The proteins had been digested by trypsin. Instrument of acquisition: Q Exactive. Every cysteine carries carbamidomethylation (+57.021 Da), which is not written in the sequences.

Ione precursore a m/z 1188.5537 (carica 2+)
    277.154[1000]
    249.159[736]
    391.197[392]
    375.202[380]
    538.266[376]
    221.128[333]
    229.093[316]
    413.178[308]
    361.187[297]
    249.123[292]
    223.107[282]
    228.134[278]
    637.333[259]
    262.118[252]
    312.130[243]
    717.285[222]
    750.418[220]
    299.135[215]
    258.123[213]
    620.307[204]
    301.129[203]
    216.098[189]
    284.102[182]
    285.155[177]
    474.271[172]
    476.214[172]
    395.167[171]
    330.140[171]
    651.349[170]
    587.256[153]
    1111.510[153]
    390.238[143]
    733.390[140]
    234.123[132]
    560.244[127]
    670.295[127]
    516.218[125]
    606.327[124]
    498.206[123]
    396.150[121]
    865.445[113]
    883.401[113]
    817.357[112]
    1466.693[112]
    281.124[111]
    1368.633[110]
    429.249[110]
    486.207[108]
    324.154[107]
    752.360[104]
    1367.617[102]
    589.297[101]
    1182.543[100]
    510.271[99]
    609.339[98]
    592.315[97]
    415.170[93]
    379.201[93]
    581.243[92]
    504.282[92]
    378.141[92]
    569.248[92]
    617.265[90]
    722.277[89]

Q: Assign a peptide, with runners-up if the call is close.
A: IYINFVDMDAANVAWNNTTFG (very high, 99%)

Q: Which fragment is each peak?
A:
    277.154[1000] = b2
    249.159[736] = a2
    391.197[392] = YIN internal
    375.202[380] = INF internal
    538.266[376] = YINF internal
    221.128[333] = n/a
    229.093[316] = n/a
    413.178[308] = n/a
    361.187[297] = NFV internal
    249.123[292] = n/a
    223.107[282] = y2
    228.134[278] = n/a
    637.333[259] = n/a
    262.118[252] = n/a
    312.130[243] = NNT-H2O internal
    717.285[222] = n/a
    750.418[220] = b6
    299.135[215] = n/a
    258.123[213] = n/a
    620.307[204] = n/a
    301.129[203] = n/a
    216.098[189] = n/a
    284.102[182] = n/a
    285.155[177] = ANV internal
    474.271[172] = INFV internal
    476.214[172] = NFVD internal
    395.167[171] = n/a
    330.140[171] = NNT internal
    651.349[170] = b5
    587.256[153] = n/a
    1111.510[153] = b9
    390.238[143] = b3
    733.390[140] = b6-NH3
    234.123[132] = n/a
    560.244[127] = n/a
    670.295[127] = n/a
    516.218[125] = WNNT internal
    606.327[124] = n/a
    498.206[123] = n/a
    396.150[121] = n/a
    865.445[113] = b7
    883.401[113] = n/a
    817.357[112] = n/a
    1466.693[112] = b13
    281.124[111] = n/a
    1368.633[110] = n/a
    429.249[110] = n/a
    486.207[108] = AWNN internal
    324.154[107] = y3
    752.360[104] = n/a
    1367.617[102] = b12
    589.297[101] = n/a
    1182.543[100] = b10
    510.271[99] = n/a
    609.339[98] = n/a
    592.315[97] = n/a
    415.170[93] = WNN internal
    379.201[93] = n/a
    581.243[92] = n/a
    504.282[92] = b4
    378.141[92] = n/a
    569.248[92] = n/a
    617.265[90] = n/a
    722.277[89] = n/a

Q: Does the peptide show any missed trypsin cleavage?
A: It has none.

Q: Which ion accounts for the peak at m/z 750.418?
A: m/z 750.418 corresponds to b6, i.e. the first 6 residues (IYINFV), charge 1+.

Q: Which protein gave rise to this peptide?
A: Macrophage migration inhibitory factor (mif, E1UJ68), residues 95 to 115.